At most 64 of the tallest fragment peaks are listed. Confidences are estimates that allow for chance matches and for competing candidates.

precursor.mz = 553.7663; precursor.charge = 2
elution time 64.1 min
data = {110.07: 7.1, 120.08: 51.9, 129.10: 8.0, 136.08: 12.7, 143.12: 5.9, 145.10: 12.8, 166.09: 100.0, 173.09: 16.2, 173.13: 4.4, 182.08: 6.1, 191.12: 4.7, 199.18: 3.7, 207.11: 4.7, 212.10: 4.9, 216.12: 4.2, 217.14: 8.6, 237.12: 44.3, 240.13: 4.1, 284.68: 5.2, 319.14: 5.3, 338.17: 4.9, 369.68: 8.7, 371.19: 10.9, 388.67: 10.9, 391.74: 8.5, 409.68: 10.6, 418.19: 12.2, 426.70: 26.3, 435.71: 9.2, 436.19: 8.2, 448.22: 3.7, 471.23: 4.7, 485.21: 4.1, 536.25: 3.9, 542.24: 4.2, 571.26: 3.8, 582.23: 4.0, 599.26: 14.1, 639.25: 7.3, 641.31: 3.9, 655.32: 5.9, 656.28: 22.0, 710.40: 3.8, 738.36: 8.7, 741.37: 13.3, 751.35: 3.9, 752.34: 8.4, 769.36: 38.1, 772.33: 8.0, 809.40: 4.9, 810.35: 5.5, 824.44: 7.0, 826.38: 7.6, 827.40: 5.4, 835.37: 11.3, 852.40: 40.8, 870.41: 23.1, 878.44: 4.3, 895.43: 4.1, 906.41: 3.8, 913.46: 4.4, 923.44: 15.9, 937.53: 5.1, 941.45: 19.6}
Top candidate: NPSHYGITAF
Reliability: secure, 99%
Precursor error: -1.1 ppm
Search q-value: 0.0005
Peak assignments:
mz,ion
110.07,H immonium
120.08,F immonium
136.08,Y immonium
145.10,int TA-CO
166.09,y1+
173.09,int TA
212.10,b2+
237.12,y2+
338.17,y3+
418.19,b4-H2O+
426.70,b8-H2O++
435.71,b8++
436.19,b4+
448.22,y8++
471.23,b9++
485.21,int PSHY
542.24,int PSHYG
571.26,a5+
582.23,b5-NH3+
599.26,b5+
639.25,b6-NH3+
655.32,int PSHYGI
656.28,b6+
741.37,a7+
751.35,b7-H2O+
752.34,b7-NH3+
769.36,b7+
852.40,b8-H2O+
870.41,b8+
895.43,y8+
913.46,a9+
923.44,b9-H2O+
941.45,b9+

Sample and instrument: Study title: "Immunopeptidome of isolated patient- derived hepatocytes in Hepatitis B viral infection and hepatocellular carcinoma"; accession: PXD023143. Species of origin: Homo sapiens. Experimental condition: extract: HLA-I bound peptides (immunoprecipitation). These are peptides measured without any protease digest. Fragmentation by HCD; spectra measured on Orbitrap Fusion Lumos.